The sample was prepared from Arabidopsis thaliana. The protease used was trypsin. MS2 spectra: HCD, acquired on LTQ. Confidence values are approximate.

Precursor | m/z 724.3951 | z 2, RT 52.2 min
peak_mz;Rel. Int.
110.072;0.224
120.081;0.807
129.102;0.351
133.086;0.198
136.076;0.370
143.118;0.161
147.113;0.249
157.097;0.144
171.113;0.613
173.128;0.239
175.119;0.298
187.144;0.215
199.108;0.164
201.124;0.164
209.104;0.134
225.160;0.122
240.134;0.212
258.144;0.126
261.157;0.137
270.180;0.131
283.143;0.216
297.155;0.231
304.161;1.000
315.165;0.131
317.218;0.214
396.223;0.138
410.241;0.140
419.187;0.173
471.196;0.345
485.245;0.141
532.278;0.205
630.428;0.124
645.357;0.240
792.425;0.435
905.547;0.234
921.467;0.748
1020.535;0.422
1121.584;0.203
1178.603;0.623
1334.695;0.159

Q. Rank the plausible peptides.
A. IGVGTVEFLLDER
How sure: 0.99

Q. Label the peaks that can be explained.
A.
175.119  y1
304.161  y2
419.187  y3
645.357  y5
792.425  y6
921.467  y7
1020.535  y8
1121.584  y9
1178.603  y10
1334.695  y12
171.113  b2
270.180  b3
410.241  b5-H2O
143.118  a2
129.102  int(GV-CO)
157.097  int(GV)
173.128  int(TV-CO)
201.124  int(TV)
240.134  int(VGT-H2O)
258.144  int(VGT)
261.157  int(FL)
315.165  int(GVGT)
120.081  imm(F)

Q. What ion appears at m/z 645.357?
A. The ion observed at m/z 645.357 is y5. It represents the last 5 residues (LLDER), charge 1+.

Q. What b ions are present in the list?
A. b2 and b3.